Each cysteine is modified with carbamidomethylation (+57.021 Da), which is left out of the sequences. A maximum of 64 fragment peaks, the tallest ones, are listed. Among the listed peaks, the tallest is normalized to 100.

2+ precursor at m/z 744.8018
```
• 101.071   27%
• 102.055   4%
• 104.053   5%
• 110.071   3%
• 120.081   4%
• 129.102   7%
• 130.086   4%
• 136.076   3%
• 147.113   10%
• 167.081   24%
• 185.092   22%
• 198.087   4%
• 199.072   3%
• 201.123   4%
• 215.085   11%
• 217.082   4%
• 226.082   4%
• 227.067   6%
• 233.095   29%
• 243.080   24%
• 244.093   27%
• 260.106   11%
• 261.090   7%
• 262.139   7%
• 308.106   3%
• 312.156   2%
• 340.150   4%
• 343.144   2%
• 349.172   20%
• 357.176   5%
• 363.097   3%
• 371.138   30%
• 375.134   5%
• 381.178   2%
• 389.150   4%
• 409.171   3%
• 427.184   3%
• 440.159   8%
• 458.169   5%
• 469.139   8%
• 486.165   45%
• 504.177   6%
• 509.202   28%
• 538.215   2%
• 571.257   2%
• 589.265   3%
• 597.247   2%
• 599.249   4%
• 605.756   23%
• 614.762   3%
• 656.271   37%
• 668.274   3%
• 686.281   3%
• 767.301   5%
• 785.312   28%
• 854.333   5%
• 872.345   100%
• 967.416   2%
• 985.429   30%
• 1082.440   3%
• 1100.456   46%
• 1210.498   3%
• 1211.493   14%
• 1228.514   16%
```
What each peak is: 872.345 = y7, 1100.456 = y9, 486.165 = b4-H2O, 656.271 = y5, 985.429 = y8, 371.138 = b3-H2O, 233.095 = a2, 785.312 = y6, 509.202 = y4, 101.071 = immonium Q, 244.093 = QD internal, 243.080 = b2-H2O, 605.756 = y10-H2O++, 349.172 = y3, 1228.514 = y10, 1211.493 = y10-NH3, 260.106 = MQ internal, 147.113 = y1, 261.090 = b2, 262.139 = y2, 129.102 = y1-H2O, 504.177 = b4, 767.301 = y6-H2O, 357.176 = QDL internal, 104.053 = immonium M, 375.134 = MQD internal, 854.333 = y7-H2O, 102.055 = a1, 201.123 = LS internal, 599.249 = b5-H2O, 130.086 = y1-NH3, 389.150 = b3, 120.081 = immonium F, 217.082 = SE internal, 199.072 = SE-H2O internal, 1082.440 = y9-H2O, 1210.498 = y10-H2O, 686.281 = b6-H2O, 614.762 = y10++, 308.106 = FC internal, 363.097 = CSD internal, 967.416 = y8-H2O
Sequence: EMQDLSEFCSDK, 0.99
PTMs: only the fixed ones
Precursor error: -1.2 ppm
Intensity explained: 84%
Protein match: PAT complex subunit CCDC47 (CCDC47, Q96A33)
Measured neutral mass: 1487.589 Da
Residues the ladder does not order: E1-M2

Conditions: The sample comes from Homo sapiens. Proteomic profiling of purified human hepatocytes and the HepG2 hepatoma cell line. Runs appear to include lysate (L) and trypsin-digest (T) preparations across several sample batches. Sample conditions: method: Q Exactive, LC-MS/MS. Proteins were digested with trypsin. Fragmentation type: HCD.